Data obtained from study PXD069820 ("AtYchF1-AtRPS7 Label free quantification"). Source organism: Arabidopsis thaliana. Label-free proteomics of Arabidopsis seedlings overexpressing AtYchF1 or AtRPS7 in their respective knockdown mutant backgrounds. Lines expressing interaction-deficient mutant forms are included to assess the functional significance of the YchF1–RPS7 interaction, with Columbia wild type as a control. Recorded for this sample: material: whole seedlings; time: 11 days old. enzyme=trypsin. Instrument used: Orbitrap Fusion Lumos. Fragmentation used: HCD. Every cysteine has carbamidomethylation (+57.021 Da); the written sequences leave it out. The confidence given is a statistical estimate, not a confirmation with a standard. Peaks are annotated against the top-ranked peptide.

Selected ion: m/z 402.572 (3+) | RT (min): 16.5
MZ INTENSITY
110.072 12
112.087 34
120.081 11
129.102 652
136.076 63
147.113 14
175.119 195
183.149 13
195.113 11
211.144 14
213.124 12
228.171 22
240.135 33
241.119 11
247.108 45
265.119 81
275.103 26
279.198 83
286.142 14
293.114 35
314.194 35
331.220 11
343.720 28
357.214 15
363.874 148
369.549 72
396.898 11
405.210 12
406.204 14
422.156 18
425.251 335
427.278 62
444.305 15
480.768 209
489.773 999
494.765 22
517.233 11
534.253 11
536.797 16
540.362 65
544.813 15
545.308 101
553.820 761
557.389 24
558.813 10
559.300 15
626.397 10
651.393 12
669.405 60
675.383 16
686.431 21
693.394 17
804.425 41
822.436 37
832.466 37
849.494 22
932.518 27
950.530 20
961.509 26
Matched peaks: 112.09 = immonium R-17; 136.08 = immonium Y; 175.12 = y1; 211.14 = b2-17; 228.17 = b2; 265.12 = internal EY-28; 275.10 = internal EY-18; 279.20 = y4(2+); 293.11 = internal EY; 314.19 = y2-17; 331.22 = y2; 343.72 = y5(2+); 357.21 = b3; 369.55 = y8(3+); 396.90 = precursor-17(3+); 422.16 = internal EYE; 425.25 = y6(2+); 427.28 = y3-17; 444.31 = y3; 480.77 = y7-18(2+); 489.77 = y7(2+); 540.36 = y4-17; 544.81 = y8-18(2+); 545.31 = y8-17(2+); 553.82 = y8(2+); 557.39 = y4; 669.41 = y5-17; 686.43 = y5; 832.47 = y6-17; 849.49 = y6; 961.51 = y7-17
Putative peptide: VKEYELLRR
P(correct): 99%
Elemental formula: C54H92N16O15
Calculated monoisotopic mass: 1204.6928 Da
Bond coverage: 8 of 8
Observed mass: 1204.694 Da
Stretches of unproven order: none